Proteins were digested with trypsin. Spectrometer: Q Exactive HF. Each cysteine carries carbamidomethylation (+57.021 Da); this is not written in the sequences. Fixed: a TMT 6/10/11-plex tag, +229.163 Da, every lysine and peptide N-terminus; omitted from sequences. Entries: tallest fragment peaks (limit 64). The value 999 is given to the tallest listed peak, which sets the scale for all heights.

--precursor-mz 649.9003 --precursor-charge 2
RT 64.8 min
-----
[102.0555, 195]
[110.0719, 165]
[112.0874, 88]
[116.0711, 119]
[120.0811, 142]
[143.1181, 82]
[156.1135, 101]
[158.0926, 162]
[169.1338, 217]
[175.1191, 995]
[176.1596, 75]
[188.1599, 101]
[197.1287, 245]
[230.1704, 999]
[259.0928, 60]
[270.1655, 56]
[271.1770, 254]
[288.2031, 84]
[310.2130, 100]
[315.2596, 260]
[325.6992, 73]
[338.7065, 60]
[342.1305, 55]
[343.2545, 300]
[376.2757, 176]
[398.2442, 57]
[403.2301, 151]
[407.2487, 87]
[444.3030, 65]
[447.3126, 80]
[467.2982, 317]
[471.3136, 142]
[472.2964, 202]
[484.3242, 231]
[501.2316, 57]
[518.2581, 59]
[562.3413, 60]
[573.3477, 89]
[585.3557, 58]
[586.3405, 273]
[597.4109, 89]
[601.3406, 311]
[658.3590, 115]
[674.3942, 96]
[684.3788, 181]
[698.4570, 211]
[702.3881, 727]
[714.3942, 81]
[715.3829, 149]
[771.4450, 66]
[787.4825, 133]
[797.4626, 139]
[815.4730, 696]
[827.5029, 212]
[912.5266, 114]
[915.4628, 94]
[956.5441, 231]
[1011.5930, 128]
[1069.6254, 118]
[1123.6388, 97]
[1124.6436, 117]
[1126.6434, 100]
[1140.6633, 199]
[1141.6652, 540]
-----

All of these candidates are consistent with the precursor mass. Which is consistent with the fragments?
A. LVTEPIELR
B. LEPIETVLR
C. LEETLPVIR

LEETLPVIR, option C.

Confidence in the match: 99%
Ion assignments:
| m/z | ion |
|---|---|
| 102.0555 | immonium E |
| 112.0874 | immonium R-17 |
| 158.0926 | y1-17 |
| 169.1338 | internal-PV-28 |
| 175.1191 | y1 |
| 197.1287 | internal-PV |
| 230.1704 | intact tag |
| 259.0928 | internal-EE |
| 271.1770 | y2-17 |
| 288.2031 | y2 |
| 310.2130 | internal-LPV |
| 315.2596 | a1 |
| 343.2545 | b1 |
| 444.3030 | a2 |
| 467.2982 | y4-17 |
| 472.2964 | b2 |
| 484.3242 | y4 |
| 573.3477 | a3 |
| 597.4109 | y5 |
| 601.3406 | b3 |
| 674.3942 | a4 |
| 684.3788 | b4-18 |
| 698.4570 | y6 |
| 702.3881 | b4 |
| 787.4825 | a5 |
| 797.4626 | b5-18 |
| 815.4730 | b5 |
| 827.5029 | y7 |
| 912.5266 | b6 |
| 956.5441 | y8 |
| 1011.5930 | b7 |